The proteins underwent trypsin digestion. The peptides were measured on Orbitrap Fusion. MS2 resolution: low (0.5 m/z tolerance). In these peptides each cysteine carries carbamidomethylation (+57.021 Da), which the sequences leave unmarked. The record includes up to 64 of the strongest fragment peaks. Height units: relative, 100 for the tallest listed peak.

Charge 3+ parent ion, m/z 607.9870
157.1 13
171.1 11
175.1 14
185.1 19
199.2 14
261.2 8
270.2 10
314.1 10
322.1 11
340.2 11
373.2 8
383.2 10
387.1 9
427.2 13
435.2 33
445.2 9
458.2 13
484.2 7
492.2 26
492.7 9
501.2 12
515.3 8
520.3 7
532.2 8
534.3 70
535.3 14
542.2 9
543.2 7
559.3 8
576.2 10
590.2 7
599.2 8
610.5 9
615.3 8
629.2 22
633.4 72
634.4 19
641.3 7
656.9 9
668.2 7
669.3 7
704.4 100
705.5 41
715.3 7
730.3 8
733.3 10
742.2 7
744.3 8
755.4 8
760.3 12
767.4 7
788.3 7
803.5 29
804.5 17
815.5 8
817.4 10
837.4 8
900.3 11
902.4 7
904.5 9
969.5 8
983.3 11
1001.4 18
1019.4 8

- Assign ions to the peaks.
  {"175.1": "y1", "322.1": "y2", "435.2": "y3", "534.3": "y4", "633.4": "y5", "704.4": "y6", "803.5": "y7", "904.5": "y8", "755.4": "y14++", "185.1": "b2", "314.1": "b3", "427.2": "b4", "629.2": "b6", "760.3": "b7", "817.4": "b8", "1019.4": "b10", "615.3": "y5-H2O", "900.3": "b9-H2O", "1001.4": "b10-H2O", "501.2": "b10-H2O++", "815.5": "b16-H2O++", "157.1": "a2 or y1-H2O", "535.3": "y4 isotope", "634.4": "y5 isotope", "705.5": "y6 isotope", "804.5": "y7 isotope"}

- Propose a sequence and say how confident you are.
  SPELSDMGTTVAVVIFR
Conf.: 99%